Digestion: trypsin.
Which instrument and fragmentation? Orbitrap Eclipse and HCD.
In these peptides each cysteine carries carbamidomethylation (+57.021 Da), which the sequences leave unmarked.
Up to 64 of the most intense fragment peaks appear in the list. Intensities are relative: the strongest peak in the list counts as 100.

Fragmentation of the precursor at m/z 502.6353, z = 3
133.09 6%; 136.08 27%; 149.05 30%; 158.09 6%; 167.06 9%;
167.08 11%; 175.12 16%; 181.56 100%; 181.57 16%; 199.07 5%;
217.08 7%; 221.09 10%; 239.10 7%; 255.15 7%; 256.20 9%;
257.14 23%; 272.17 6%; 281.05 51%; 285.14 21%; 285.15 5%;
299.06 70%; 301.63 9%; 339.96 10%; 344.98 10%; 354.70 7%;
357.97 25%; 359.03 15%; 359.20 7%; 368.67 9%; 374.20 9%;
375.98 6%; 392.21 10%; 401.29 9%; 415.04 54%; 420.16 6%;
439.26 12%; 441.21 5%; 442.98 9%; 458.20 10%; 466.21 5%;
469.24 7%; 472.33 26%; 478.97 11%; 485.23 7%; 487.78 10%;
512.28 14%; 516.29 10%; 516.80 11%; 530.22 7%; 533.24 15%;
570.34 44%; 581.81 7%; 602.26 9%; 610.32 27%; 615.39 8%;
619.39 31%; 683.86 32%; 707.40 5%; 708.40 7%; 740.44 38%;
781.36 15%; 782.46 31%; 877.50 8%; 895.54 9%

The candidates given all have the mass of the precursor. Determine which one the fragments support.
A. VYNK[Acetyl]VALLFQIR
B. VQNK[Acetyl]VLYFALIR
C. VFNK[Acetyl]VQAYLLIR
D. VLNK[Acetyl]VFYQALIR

Select B (VQNK[Acetyl]VLYFALIR).

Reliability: high, 90%
Also possible: [Acetyl]-VQNKVLYFALIR [very low, 10%]
What each peak is for the leading candidate: [(619.39, "y5"), (782.46, "y6"), (136.08, "immonium Y"), (472.33, "y4"), (175.12, "y1"), (512.28, "b4"), (895.54, "y7"), (401.29, "y3"), (158.09, "y1-NH3")]